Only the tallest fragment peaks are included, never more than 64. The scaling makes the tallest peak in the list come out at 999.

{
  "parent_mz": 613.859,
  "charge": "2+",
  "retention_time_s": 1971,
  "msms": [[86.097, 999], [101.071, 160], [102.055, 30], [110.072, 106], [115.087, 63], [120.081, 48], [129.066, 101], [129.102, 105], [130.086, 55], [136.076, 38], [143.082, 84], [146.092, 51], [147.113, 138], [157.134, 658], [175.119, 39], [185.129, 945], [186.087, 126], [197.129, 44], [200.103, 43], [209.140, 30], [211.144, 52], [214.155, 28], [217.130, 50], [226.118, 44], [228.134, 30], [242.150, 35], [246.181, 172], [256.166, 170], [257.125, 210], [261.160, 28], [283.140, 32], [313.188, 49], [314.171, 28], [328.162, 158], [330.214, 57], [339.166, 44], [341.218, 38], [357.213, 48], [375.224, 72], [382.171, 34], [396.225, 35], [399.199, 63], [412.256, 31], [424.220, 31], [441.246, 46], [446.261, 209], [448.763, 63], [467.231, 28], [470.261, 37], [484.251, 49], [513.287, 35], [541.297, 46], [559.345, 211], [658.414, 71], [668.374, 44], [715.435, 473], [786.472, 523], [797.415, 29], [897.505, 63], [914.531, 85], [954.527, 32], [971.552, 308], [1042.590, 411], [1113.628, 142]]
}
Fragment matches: imm L/I at 86.10; b2+ at 185.13; a2+ at 157.13; y8+ at 786.47; y7+ at 715.44; y11+ at 1042.59; y10+ at 971.55; y5+ at 559.35; internal AGQ at 257.13; y4+ at 446.26; y2+ at 246.18; b3+ at 256.17; imm Q at 101.07; internal AAGQ at 328.16; y12+ at 1113.63; y1+ at 147.11; internal GQ at 186.09; y1-H2O+ at 129.10; internal AG at 129.07; y9+ at 914.53; internal AA at 143.08; y3+ at 375.22; y6+ at 658.41; y9-H2O++ at 448.76; y9-NH3+ at 897.51; internal AA-CO at 115.09; y1-NH3+ at 130.09; b4+ at 313.19; y3-H2O+ at 357.21; b5+ at 441.25; b8+ at 668.37; internal QA at 200.10; internal AGVI at 341.22; y11-NH3++ at 513.29; y10-NH3+ at 954.53; b5-NH3+ at 424.22; imm E at 102.06; internal AGV at 228.13; internal IAE at 314.17
Peptide: IAAGQAGVIAEVK
Probability: 0.99
Modified residues: none
Molecular formula: C54H95N15O17
Matched intensity: 87%
Cleavages seen: 12 of 12
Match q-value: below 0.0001
From protein: Indole-3-glycerol phosphate synthase (trpC, Q0K6I0)
Protein positions: 54-66

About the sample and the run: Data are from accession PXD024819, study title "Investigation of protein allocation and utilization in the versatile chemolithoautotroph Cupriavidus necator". The sample originates from Cupriavidus necator H16. Sample conditions: strain: H16 (DSM 428); genome: GCA_000009285.2; material: whole cells; setting: chemostat steady state; medium: minimal medium, ammonium limitation (fructose carbon source); dilution rate: 0.25 per hour. For digestion, trypsin was used. Spectra were acquired by HCD fragmentation; the instrument was Q Exactive HF.